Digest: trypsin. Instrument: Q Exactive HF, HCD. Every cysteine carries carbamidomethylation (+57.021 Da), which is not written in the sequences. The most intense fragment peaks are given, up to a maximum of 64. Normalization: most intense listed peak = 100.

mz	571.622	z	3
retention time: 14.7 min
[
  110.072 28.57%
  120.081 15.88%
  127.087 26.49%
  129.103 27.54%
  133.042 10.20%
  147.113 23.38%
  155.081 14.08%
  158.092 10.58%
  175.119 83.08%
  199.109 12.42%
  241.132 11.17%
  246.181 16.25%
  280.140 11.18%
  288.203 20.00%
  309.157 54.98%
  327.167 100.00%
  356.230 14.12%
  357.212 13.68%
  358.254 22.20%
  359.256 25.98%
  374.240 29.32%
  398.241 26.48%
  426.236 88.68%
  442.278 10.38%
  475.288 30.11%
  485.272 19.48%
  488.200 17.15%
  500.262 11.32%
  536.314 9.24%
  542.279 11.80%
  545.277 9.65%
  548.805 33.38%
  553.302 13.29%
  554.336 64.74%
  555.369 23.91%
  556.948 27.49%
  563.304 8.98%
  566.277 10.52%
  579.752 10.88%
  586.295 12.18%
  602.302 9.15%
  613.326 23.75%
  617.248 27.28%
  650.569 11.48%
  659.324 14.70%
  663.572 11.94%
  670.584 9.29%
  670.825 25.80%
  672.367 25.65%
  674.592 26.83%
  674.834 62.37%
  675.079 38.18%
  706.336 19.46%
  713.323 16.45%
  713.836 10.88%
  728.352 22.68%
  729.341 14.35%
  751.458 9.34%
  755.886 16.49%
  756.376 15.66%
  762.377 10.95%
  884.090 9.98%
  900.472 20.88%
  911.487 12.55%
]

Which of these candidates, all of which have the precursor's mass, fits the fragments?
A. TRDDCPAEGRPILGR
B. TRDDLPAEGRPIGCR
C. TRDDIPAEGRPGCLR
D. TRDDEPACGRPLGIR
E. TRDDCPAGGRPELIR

Select D (TRDDEPACGRPLGIR).

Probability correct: 99%
Assignments:
y1 +R 175.119
y2 +I 288.203
y5 +PLG 555.369
y6^2+ +R 356.230
y10^2+ 548.805
y11^2+ +E 613.326
y13^2+ +DD 728.352
b5 617.248
b10^2+ 579.752
b13^2+ +PLG 713.323
y1-NH3 158.092
y7-NH3 751.458
y8-NH3 911.487
b2-NH3 241.132
immonium C(cam) 133.042